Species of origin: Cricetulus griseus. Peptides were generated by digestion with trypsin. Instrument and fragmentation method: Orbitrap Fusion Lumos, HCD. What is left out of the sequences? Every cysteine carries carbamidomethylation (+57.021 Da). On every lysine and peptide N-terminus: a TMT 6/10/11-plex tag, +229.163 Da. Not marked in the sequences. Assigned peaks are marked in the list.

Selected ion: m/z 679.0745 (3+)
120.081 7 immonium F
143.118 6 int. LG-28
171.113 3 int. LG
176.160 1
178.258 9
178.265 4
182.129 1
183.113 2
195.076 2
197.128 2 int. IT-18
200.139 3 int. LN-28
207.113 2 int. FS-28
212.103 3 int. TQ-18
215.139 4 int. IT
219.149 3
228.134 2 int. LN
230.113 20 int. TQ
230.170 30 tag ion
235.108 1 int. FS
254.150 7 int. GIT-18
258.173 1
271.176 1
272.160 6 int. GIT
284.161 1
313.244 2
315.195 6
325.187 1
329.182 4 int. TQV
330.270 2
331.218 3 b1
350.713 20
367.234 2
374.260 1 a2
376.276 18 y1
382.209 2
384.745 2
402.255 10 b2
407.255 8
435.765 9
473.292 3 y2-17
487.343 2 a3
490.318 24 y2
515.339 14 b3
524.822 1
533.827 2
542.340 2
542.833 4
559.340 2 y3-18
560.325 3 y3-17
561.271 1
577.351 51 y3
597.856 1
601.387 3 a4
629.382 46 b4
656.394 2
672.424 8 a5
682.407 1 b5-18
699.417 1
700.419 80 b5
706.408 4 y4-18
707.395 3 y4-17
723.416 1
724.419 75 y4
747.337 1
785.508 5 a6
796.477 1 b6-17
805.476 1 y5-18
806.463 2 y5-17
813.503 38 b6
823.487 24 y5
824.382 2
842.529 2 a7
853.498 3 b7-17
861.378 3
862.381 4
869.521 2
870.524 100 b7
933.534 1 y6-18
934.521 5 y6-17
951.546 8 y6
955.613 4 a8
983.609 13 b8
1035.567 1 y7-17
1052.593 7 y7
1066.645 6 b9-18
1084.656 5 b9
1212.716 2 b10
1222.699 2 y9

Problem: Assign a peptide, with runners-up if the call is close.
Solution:
  TALNALGITQVFSNK 90%

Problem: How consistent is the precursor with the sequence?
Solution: theoretical_mz=679.0699; error=+6.7 ppm.

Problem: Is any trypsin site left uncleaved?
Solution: Count: 0.

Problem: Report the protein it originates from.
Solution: Alpha-1-antitrypsin (Serpina1, G3I296), residues 320 to 334.